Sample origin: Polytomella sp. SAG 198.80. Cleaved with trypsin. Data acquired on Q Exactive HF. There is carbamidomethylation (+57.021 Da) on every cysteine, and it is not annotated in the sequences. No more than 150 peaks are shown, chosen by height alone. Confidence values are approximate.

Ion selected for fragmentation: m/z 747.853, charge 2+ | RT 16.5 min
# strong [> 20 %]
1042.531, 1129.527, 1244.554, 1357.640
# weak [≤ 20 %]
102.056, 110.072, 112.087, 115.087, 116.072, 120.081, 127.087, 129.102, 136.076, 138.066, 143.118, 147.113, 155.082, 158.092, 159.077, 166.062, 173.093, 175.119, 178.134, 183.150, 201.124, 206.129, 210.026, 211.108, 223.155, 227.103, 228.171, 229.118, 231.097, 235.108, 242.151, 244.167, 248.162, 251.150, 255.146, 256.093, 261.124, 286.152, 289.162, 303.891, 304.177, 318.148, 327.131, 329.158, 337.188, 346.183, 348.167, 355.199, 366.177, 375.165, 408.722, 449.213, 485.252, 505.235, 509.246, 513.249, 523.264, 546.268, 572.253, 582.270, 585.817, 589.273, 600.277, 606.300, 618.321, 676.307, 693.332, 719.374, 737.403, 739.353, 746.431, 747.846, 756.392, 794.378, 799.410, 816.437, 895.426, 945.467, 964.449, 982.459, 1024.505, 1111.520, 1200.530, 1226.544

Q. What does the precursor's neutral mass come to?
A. 1493.691 Da; that is (m/z − 1.00728) times 2.

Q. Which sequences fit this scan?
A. HIDFSTTSPYGGGR
P(correct): 0.99

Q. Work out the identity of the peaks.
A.
mz,ion
175.119,y1
289.162,y3
346.183,y4
509.246,y5
606.300,y6
693.332,y7
794.378,y8
895.426,y9
982.459,y10
1129.527,y11
1244.554,y12
1357.640,y13
251.150,b2
366.177,b3
513.249,b4
600.277,b5
158.092,y1-NH3
329.158,y4-NH3
589.273,y6-NH3
676.307,y7-NH3
964.449,y10-H2O
1111.520,y11-H2O
1226.544,y12-H2O
348.167,b3-H2O
582.270,b5-H2O
223.155,a2
485.252,a4
201.124,int(ID-CO)
229.118,int(ID)
235.108,int(FS)
261.124,int(PY)
318.148,int(PYG)
375.165,int(PYGG)
110.072,immonium H
112.087,immonium R-NH3
120.081,immonium F
136.076,immonium Y